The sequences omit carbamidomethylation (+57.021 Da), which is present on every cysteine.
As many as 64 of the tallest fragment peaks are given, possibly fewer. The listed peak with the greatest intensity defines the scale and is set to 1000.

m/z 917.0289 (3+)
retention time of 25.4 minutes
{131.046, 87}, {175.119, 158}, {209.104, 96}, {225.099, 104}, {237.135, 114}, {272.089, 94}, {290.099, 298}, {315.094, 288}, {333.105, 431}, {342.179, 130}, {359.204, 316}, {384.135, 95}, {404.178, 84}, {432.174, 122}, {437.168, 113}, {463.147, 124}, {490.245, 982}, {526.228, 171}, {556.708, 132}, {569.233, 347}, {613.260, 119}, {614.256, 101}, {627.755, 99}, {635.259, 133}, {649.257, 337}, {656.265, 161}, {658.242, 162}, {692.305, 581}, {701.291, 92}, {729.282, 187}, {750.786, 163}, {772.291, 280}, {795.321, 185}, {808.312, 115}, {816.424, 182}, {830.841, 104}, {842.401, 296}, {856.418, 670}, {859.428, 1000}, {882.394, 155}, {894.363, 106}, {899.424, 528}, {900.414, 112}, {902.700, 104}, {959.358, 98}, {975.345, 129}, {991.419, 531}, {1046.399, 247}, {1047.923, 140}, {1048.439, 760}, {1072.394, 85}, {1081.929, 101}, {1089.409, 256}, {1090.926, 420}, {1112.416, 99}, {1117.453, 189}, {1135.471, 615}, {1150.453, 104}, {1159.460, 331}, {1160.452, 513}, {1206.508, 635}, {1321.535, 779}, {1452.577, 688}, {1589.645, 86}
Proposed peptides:
#1 (+43.01)-SSDVHSSGSSDAHMDASGPSDSDMPSR [secure, 99%]
Modifications: carbamylation on the N-terminus; Chemical formula: C104H161N35O49S2; Cleavages seen: 18 of 26; From protein: U2 snRNP-associated SURP motif-containing protein (U2SURP, O15042); Organism: Homo sapiens; Order taken from the database: S2-D3, S7-D11, S20-D21, S22-D23, P25-S26
What each peak is: 175.12 (y1), 359.20 (y3), 490.25 (y4), 692.31 (y6), 894.36 (y8), 991.42 (y9), 1048.44 (y10), 1135.47 (y11), 1206.51 (y12), 1321.54 (y13), 1452.58 (y14), 1589.65 (y15), 795.32 (y15++), 830.84 (y16++), 1090.93 (y22++), 1159.46 (y23++), 131.05 (b1), 333.11 (b3), 432.17 (b4), 569.23 (b5), 656.27 (b6), 1089.41 (b11), 1160.45 (b12), 649.26 (b13++), 772.29 (b15++), 342.18 (y3-NH3), 1117.45 (y11-H2O), 1081.93 (y22-H2O++), 1150.45 (y23-H2O++), 315.09 (b3-H2O), 404.18 (a4), 209.10 (internal AH), 225.10 (internal HS), 237.14 (internal VH), 272.09 (internal SSD-H2O), 290.10 (internal SSD), 384.14 (internal HMD)

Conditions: This sample is of Homo sapiens origin. Recorded for this sample: clinical group: histologically normal; time: adult; material: CD4+ T cells; extract: basic reversed-phase peptide fractionation; method: basic reversed-phase fractionation, LTQ Orbitrap Elite; fraction: 04. The digest was prepared with trypsin. Fragmented using HCD.